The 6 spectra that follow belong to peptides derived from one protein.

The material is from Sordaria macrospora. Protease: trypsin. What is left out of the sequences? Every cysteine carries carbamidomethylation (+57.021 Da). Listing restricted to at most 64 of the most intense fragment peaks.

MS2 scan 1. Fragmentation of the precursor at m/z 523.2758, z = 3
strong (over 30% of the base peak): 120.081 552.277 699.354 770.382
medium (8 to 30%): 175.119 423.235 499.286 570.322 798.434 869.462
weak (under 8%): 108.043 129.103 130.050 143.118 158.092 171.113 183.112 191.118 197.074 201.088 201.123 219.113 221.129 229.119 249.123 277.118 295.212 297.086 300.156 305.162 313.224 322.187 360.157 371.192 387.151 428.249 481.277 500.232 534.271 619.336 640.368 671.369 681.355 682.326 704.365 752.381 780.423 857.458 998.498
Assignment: KAIDAAEVAFETFR
Est. probability: 99%
Competing matches: nothing close
Matched peaks: y6 770.382, Imm-F 120.081, y4 552.277, b8 798.434, y3 423.235, b9 869.462, b6 570.322, b5 499.286, y1 175.119, int AF-CO 191.118, b7-H2O 681.355, int TF 249.123, y4-H2O 534.271, int ID 229.119, y2 322.187, int ID-CO 201.123, b4 428.249, y2-NH3 305.162, int FE 277.118, int DAAE 387.151, int AF 219.113, int VA 171.113, int AIDA 371.192, b3 313.224, int VA-CO 143.118, y8 998.498, b8-H2O 780.423, int AE 201.088, int TF-CO 221.129, y5-NH3 682.326, b5-H2O 481.277, y1-NH3 158.092, int AID 300.156, b2-NH3 183.112, b3-H2O 295.212

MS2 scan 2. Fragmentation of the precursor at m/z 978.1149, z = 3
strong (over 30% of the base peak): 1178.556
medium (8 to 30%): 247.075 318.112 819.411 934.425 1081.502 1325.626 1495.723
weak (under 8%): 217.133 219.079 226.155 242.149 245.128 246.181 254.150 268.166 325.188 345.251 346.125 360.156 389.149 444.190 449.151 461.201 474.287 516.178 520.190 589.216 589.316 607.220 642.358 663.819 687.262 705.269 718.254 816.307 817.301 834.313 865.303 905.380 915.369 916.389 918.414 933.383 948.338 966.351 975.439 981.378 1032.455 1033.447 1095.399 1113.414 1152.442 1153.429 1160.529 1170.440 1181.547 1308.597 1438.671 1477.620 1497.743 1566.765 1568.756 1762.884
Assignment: DMAMASEETFGPVAGLFPFDTEDEVVK
Est. probability: 99%
Competing matches: nothing close
Matched peaks: y10 1178.556, y11 1325.626, b3 318.112, y8 934.425, y9 1081.502, y13 1495.723, b2 247.075, y7 819.411, b5 520.190, a2 219.079, int FP-CO 217.133, b11 1170.440, int PFDTED 705.269, int PFD 360.156, b4 449.151, y4 474.287, y14 1566.765, y10-H2O 1160.529, b10-H2O 1095.399, int FP 245.128, y2 246.181, b9-H2O 948.338, b9 966.351, y5 589.316, b11-H2O 1152.442, b8 865.303, int GPVA 325.188, b6 607.220, int AGL 242.149, b7-H2O 718.254, int PFDT 461.201, int PVA 268.166, int SEE 346.125, b10 1113.414, y3 345.251, y11-NH3 1308.597, int GPV 254.150, y16 1762.884, b6-H2O 589.216

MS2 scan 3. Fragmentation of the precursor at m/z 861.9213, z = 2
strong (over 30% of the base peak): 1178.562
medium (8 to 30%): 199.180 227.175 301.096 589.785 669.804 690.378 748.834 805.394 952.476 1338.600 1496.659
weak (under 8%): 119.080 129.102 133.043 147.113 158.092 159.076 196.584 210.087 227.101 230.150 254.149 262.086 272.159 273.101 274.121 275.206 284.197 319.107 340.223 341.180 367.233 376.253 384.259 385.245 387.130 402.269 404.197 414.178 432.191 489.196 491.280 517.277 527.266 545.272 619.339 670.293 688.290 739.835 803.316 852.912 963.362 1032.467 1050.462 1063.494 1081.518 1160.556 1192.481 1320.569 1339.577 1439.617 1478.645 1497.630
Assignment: LIGTCPEFDAQDTKK
Est. probability: 99%
Competing matches: nothing close
Matched peaks: y10 1178.562, a2 199.180, y13 1496.659, y11 1338.600, y6 690.378, b2 227.175, int GTC-H2O 301.096, y7 805.394, y11(2+) 669.804, y10(2+) 589.785, y13(2+) 748.834, y8 952.476, Imm-C(cam) 133.043, y10-H2O 1160.556, int GTC 319.107, y11-H2O 1320.569, y9 1081.518, b3 284.197, y13-H2O 1478.645, y3 376.253, y13-H2O(2+) 739.835, int IGTC 432.191, y1-H2O 129.102, b4-H2O 367.233, y4 491.280, prec-H2O(2+) 852.912, b4 385.245, b5-H2O 527.266, y1 147.113, int TC 262.086, b5 545.272, int PEFD 489.196, int PE 227.101, int IGT-H2O 254.149, int GT 159.076, y5 619.339, int PEFDAQ 688.290, int TK 230.150, a5 517.277, int IGT 272.159, y2 275.206, int CPE 387.130, y9-H2O 1063.494

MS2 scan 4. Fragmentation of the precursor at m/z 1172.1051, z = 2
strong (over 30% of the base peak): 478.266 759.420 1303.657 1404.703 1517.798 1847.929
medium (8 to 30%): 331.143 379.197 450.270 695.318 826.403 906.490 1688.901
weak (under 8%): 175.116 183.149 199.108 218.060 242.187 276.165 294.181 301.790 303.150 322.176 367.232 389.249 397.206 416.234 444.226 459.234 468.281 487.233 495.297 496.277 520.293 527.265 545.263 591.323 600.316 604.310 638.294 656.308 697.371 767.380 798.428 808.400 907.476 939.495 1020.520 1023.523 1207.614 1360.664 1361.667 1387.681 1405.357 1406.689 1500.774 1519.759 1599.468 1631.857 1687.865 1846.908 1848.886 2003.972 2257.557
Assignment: EPIGVCGLITPWNFPAAMITR
Est. probability: 99%
Competing matches: nothing close
Matched peaks: y11 1303.657, y12 1404.703, b5-H2O 478.266, y13 1517.798, y7 759.420, y16 1847.929, b4-H2O 379.197, b7-H2O 695.318, int CGL 331.143, b8 826.403, y8 906.490, b6-H2O 638.294, b5 496.277, y9 1020.520, b9 939.495, b8-H2O 808.400, y4 520.293, y12-NH3 1387.681, y13-NH3 1500.774, b4 397.206, b3-H2O 322.176, int CGLI 444.226, y1 175.116, int PIGVC 527.265, a5 468.281, y5 591.323, int PIGV 367.232, y3 389.249, y2 276.165, int CG 218.060, b6 656.308, a2 199.108

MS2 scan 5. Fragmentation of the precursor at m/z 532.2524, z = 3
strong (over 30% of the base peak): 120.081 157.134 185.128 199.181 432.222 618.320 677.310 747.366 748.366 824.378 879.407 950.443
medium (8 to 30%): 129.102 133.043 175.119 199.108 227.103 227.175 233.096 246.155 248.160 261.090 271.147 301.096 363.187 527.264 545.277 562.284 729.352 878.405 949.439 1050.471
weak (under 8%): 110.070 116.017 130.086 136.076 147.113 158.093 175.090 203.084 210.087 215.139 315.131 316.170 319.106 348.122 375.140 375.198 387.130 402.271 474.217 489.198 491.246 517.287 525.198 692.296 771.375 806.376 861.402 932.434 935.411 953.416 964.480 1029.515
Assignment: LIGTCPEFDAQDTK
Est. probability: 99%
Competing matches: nothing close
Matched peaks: y7 824.378, Imm-F 120.081, y6 677.310, a2 199.181, y5 562.284, y2 248.160, y9 1050.471, b5 545.277, Imm-C(cam) 133.043, int GTC-H2O 301.096, b2 227.175, y1-H2O 129.102, b5-H2O 527.264, y3 363.187, y8-H2O 935.411, y1 147.113, y4-NH3 474.217, y4 491.246, int GTC 319.106, y8 953.416, int PEFD 489.198, int CPE 387.130, y1-NH3 130.086, b7 771.375, int DAQ 315.131

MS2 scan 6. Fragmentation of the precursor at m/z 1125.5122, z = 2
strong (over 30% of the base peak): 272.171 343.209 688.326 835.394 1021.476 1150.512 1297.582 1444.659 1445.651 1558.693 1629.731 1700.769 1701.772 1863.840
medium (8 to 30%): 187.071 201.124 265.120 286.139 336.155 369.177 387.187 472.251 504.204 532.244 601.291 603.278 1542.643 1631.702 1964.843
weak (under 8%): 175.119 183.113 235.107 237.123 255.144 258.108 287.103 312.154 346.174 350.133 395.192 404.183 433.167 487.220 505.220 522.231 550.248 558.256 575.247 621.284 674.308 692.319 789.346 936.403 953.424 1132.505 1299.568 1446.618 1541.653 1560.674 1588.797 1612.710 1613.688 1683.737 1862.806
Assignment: GEVTYAANFFEWFSEEAPR
Est. probability: 99%
Competing matches: nothing close
Matched peaks: y10 1297.582, y13 1629.731, y8 1021.476, y12 1558.693, y14 M+1 1701.772, y9 1150.512, y7 835.394, y14 1700.769, y6 688.326, y3 343.209, y2 272.171, y15 1863.840, y11 1444.659, y4 472.251, b4-H2O 369.177, b4 387.187, b2 187.071, b3 286.139, int VT 201.124, b6-H2O 603.278, int TYA 336.155, b5-H2O 532.244, int TY 265.120, y5 601.291, b14-H2O 1631.702, y9-H2O 1132.505, y14-NH3 1683.737, int TY-CO 237.123, y1 175.119, int VT-H2O 183.113, b6 621.284, y2-NH3 255.144, int YA 235.107, b7-H2O 674.308, b9-NH3 936.403, y13-NH3 1612.710, b7 692.319, b8-NH3 789.346, b5 550.248

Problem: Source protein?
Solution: Succinate-semialdehyde dehydrogenase (SMACR_00212, A0A8S9A7Z7).

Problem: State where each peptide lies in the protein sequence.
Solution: LIGTCPEFDAQDTK (82-95), LIGTCPEFDAQDTKK (82-96), KAIDAAEVAFETFR (96-109), GEVTYAANFFEWFSEEAPR (151-169), EPIGVCGLITPWNFPAAMITR (189-209), DMAMASEETFGPVAGLFPFDTEDEVVK (427-453).

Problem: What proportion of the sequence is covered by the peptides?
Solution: Out of 537 residues, 95; that is 18%.